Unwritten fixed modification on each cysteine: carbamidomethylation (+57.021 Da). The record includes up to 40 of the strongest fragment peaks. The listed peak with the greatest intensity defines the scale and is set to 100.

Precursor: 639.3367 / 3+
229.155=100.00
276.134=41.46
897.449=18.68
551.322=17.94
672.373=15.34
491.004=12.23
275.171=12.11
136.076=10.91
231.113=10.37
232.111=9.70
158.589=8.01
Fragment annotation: 136.076 is imm(Y), 275.171 is y(2), 276.134 is b(2), 551.322 is y(4), 672.373 is b(6), 897.449 is y(7)
Ranking: {"FQIPSVFTVCVSYLQK": "90%"}
Modifications: only the fixed ones | Chemical formula: C90H138N20O24S | Mass error: -1.6 ppm | Matched intensity: 45% | Backbone bonds with an ion: 5 of 15 | Residues the ladder does not order: F1-Q2, I3-V6, F7-V9, C10-S12, Y13-L14, Q15-K16

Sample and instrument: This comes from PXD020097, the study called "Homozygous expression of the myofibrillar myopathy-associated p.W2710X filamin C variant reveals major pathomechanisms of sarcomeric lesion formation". Biological source: Mus musculus. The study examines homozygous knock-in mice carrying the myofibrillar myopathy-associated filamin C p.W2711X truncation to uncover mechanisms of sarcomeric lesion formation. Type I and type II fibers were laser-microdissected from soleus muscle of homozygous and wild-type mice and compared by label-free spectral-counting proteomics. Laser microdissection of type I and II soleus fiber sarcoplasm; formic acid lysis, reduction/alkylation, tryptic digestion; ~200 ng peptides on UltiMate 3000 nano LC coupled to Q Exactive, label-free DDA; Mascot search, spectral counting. Experimental condition: material: soleus muscle fiber sarcoplasm, laser-microdissected; extract: tryptic digest. Digestion: trypsin. Instrument used: Q Exactive.